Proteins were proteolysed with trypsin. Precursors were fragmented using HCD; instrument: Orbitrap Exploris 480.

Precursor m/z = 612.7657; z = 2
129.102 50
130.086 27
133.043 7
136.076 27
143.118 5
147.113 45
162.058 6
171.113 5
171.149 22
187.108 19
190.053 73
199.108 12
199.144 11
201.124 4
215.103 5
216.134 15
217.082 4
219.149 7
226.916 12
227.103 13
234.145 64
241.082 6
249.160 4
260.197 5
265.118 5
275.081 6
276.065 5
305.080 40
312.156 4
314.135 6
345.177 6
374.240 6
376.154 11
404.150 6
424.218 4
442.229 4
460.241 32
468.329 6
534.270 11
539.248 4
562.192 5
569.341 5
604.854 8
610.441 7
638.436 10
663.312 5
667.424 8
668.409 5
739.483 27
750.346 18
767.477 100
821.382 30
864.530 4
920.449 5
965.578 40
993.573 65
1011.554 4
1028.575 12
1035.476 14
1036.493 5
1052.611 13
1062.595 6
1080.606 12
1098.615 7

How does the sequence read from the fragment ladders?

With a charge of 2+, the precursor at m/z 612.7657 amounts to 1223.517 Da as a neutral molecule.

Reading the y ions from the C-terminus, with water plus a proton (19.018) as the start:
y1 147.113: +128.095 = K
y2 260.197: +113.084 = L/I
y3 374.240: +114.043 = N
y4 534.270: +160.030 = C(+57.02)
y5 663.312: +129.042 = E
y6 750.346: +87.034 = S
y7 821.382: +71.036 = A
y8 920.449: +99.067 = V
y9 1035.476: +115.027 = D
Last y -> MH+ (whole peptide): 189.05 = M(+15.99) with the terminal +42.01

The b ladder begins at 1.007 (a proton) and is read from the N-terminus:
b1 190.053: +189.046 = M(+15.99) with the terminal +42.01
b2 305.080: +115.027 = D
b3 404.150: +99.070 = V

The matched peptide is (ac)-M(ox)DVASEC(cam)NIK, calculated mass 1223.516 Da. The masses do not tell L from I, so that choice is not read from the ladders.

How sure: 99%
Marked peaks:
  190.053 b1
  129.102 y1-H2O
  147.113 y1
  305.080 b2
  821.382 y7
  130.086 y1-NH3
  750.346 y6
  1035.476 y9
  534.270 y4
  376.154 a3
  133.043 imm(C(cam))
  404.150 b3
  241.082 b2-CH4SO
  374.240 y3
  162.058 a1
  663.312 y5
  920.449 y8
  260.197 y2